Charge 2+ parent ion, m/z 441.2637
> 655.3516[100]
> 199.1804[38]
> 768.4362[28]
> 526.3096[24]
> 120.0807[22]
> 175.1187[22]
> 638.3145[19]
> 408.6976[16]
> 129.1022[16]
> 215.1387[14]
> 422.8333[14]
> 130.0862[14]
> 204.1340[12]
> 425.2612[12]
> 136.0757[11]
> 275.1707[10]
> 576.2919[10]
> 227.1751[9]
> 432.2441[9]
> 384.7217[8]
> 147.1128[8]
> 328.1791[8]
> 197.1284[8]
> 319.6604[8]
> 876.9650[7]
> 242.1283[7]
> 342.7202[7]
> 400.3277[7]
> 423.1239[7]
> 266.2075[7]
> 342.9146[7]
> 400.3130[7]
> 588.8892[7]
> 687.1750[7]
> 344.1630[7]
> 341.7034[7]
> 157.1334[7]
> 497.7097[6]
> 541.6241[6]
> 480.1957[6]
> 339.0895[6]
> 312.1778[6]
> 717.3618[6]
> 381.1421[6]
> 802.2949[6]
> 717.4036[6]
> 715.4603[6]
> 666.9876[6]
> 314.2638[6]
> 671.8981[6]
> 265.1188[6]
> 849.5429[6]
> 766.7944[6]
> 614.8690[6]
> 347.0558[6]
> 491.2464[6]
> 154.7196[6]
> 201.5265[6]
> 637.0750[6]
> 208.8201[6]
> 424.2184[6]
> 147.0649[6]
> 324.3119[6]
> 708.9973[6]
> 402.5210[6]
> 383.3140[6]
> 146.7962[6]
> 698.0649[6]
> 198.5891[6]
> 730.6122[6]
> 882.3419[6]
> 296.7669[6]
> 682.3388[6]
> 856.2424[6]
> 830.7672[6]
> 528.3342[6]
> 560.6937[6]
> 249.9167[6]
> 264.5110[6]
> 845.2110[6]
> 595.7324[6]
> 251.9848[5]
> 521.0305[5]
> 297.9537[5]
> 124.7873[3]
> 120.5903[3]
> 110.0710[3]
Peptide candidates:
#1 LLETLHR (firm)
Precursor mass error: -0.2 ppm | Matched intensity: 32% | Bond coverage: 6 of 6 | Protein match: Uncharacterized protein (CHLRE_12g495250v5, A0A2K3D212) | Residues: 389-395 | Protein's organism: Chlamydomonas reinhardtii | Observed mass: 880.513 Da | Residues the ladder does not order: none
Fragment matches: 110.0710 H immonium, 175.1187 y1, 199.1804 a2, 227.1751 b2, 312.1778 y2, 328.1791 y5++, 384.7217 y6++, 425.2612 y3, 526.3096 y4, 655.3516 y5, 768.4362 y6

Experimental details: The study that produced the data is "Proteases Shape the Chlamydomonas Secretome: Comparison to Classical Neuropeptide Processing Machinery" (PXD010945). The sample was sourced from Chlamydomonas reinhardtii. Sample details: material: soluble secretome of mating gametes; extract: SDS-PAGE gel slice, tryptic digest. Digestion protease: trypsin. The instrument used was Orbitrap Fusion.